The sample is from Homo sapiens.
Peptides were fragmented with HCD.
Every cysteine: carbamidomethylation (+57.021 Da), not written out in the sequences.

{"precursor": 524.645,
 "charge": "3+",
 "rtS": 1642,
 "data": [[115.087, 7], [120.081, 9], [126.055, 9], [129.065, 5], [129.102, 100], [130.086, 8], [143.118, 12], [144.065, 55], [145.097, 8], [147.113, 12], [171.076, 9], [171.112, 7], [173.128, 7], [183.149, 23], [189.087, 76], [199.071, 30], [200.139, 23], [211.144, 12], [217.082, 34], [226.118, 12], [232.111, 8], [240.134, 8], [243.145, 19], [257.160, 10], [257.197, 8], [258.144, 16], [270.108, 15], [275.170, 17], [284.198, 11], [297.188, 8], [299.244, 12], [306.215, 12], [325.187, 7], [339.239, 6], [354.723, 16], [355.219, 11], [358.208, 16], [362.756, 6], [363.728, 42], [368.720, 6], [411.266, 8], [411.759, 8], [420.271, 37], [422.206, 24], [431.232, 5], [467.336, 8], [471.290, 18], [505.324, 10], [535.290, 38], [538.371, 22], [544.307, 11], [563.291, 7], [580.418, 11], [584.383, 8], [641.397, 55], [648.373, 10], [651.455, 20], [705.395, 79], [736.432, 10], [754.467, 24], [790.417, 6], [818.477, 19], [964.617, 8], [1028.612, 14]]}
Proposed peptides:
* DTAKKPIIGILM(+15.99)QK [99%]
Molecular formula: C70H126N18O20S | Calculated mass: 1570.9116 Da | Taxon: Homo sapiens | Precursor neutral mass: 1570.913 Da
Fragment ions:
y1-H2O 129.102
y6 705.395
a2 189.087
y6-CH4SO 641.397
y4 535.290
b2 217.082
b2-H2O 199.071
y3 422.206
y7 818.477
y4-CH4SO 471.290
y2 275.170
y3-CH4SO 358.208
y2-NH3 258.144
b3-H2O 270.108
y9 1028.612
y1 147.113
int IIG 284.198
b5 544.307
y5 648.373
y2-H2O 257.160
b7-H2O 736.432
int KKPI 467.336
y1-NH3 130.086
y9-CH4SO 964.617
b7-H2O^2+ 368.720
int KPI 339.239
int GILM(+15.99) 431.232